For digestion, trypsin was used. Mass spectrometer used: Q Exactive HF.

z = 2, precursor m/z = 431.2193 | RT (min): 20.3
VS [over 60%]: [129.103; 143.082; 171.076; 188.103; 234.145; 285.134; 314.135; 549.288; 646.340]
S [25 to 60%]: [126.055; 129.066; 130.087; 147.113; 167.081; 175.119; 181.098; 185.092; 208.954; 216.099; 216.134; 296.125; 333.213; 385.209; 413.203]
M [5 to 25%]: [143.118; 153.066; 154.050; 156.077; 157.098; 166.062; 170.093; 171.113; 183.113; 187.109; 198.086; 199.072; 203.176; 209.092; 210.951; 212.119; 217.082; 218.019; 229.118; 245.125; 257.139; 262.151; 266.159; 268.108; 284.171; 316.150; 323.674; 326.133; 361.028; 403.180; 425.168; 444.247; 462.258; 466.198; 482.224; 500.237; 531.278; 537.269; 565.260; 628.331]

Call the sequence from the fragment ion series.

Precursor (2+) at m/z 431.2193: neutral mass 860.424 Da.

y-ion ladder, read starting at the C-terminus, from H2O plus a proton (19.018):
y1 147.113: +128.095 = K
y2 234.145: +87.032 = S
y3 333.213: +99.068 = V
y4 462.258: +129.045 = E
y5 549.288: +87.030 = S
y6 646.340: +97.052 = P
Gap from the last y ion to MH+: 215.09 = a mass that would fit N + T, or Q + S

Reading, N- to C-terminus: [215.09]PSEVSK (unresolved stretches are given as masses).

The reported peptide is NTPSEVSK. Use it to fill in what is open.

NT weighs 215.091, for the gap of 215.09.
The peptide's calculated mass is 860.424 Da.

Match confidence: 99%
Labelled peaks: y1-H2O (129.103) | y1-NH3 (130.087) | y1 (147.113) | a2 (188.103) | b2-H2O (198.086) | b2-NH3 (199.072) | b2 (216.099) | y2-H2O (216.134) | y2 (234.145) | b3-NH3 (296.125) | internal PSE (314.135) | internal SEV (316.150) | y6²⁺ (323.674) | y3 (333.213) | internal SEVS (403.180) | internal PSEV (413.203) | y4-H2O (444.247) | y4 (462.258) | internal PSEVS (500.237) | y5-H2O (531.278) | y5 (549.288) | y6-H2O (628.331) | y6 (646.340)